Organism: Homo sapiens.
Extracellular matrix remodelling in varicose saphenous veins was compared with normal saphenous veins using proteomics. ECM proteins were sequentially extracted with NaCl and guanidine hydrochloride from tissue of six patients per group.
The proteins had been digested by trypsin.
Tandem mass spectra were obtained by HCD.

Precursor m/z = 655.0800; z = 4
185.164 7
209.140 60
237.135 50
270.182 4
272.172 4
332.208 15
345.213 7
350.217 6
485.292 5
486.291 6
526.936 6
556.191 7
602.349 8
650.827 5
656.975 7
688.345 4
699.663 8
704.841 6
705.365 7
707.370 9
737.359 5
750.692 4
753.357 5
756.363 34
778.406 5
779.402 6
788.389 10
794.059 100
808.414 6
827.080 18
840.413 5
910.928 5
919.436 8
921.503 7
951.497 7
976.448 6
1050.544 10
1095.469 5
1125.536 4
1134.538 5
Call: HVIGLQM[Oxidation]GSNRGASQAGMTGYGRPR, tentative, 55%
Precursor neutral mass: 2616.291 Da
What each peak is: a2 (209.140), b2 (237.135), b3-H2O (332.208), y14++ (704.841), b3 (350.217), y4 (485.292), y22++ (1134.538), precursor-NH3++++ (650.827), y6-NH3 (688.345), int VIG (270.182), y2 (272.172), y22-H2O++ (1125.536)